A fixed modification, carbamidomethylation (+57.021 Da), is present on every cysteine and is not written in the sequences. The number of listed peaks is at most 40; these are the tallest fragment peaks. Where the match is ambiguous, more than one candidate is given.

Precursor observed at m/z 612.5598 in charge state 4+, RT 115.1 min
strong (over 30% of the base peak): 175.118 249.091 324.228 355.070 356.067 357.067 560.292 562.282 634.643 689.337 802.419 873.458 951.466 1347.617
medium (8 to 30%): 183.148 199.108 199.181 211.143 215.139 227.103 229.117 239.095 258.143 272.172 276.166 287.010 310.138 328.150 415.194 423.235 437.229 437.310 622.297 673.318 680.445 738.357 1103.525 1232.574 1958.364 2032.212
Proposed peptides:
  M[Oxidation]TALIPETVKDETEALEHFTR [very strong]
Mods: oxidation on M1 | Molecular formula: C106H171N27O37S | Mass error: +2.1 ppm | Backbone bonds with an ion: 12 of 20 | Source protein: FAF1 (MEDL_24155, A0A8S3RP21) | Position in protein: 348-368 | Neutral mass: 2446.210 Da | Residues whose order the peaks leave open: M1-T2, A3-I5, P6-V9, E12-E14
Identified fragments: y1 (175.12) | IP-28 internal (183.15) | PE-28 internal (199.11) | IP internal (211.14) | PE internal (227.10) | b2 (249.09) | y2 (276.17) | PET-18 internal (310.14) | LIP internal (324.23) | PET internal (328.15) | b4-18 (415.19) | y3 (423.24) | y7(2+) (437.23) | y4 (560.29) | y16(3+) (634.64) | y5 (689.34) | y12(2+) (738.36) | y6 (802.42) | y7 (873.46) | y16(2+) (951.47) | y10 (1232.57) | y11 (1347.62)

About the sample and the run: The sample was sourced from Mytilus edulis. Sample details: material: digestive gland mitochondria; extract: phosphoprotein enrichment; treatment: normoxic control. The protease here was trypsin. Analysis was carried out on Q Exactive.